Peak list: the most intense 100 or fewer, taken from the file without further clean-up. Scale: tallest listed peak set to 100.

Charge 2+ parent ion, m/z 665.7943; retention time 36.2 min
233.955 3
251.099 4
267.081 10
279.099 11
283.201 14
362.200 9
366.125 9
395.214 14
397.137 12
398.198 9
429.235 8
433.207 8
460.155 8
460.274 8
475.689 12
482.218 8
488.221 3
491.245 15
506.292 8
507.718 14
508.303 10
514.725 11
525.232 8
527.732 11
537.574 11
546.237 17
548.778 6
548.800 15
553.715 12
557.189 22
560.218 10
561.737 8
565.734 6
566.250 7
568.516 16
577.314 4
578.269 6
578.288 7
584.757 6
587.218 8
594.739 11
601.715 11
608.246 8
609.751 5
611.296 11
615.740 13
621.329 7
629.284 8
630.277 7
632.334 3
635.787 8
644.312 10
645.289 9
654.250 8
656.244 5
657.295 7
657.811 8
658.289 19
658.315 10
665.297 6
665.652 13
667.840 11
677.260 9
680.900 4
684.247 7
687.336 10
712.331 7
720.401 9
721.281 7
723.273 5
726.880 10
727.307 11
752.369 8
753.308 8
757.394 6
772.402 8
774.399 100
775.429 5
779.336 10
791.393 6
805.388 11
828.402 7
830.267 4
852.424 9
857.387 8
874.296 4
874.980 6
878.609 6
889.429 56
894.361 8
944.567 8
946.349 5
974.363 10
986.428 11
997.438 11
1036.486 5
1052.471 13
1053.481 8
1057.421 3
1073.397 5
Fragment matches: y7 at 774.399, y8 at 889.429, b4 at 557.189, y4 at 491.245, y9 at 1052.471, b2 at 279.099, y3 at 362.200, b5 at 654.250, b6 at 753.308, y9 M+1 at 1053.481, y5 at 578.269, a2 at 251.099
Interpretation: N[+0.9840]YYDPVSETNK
Chance of being right: 98%
Calculated mass: 1329.5725 Da | Intensity explained: 25% | Backbone bonds with an ion: 7 of 10 | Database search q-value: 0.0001 | Protein: Outer membrane insertion C-terminal signal (SAMN05444388_101865, A0A1M5HI02) | Organism: Flavobacterium johnsoniae | Residues whose order the peaks leave open: N1-Y2, T9-K11

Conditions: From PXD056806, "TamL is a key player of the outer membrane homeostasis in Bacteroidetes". The sample derives from Flavobacterium johnsoniae. Recorded for this sample: medium: CYE medium. Digestion of the proteins employed trypsin. Instrument = timsTOF Pro.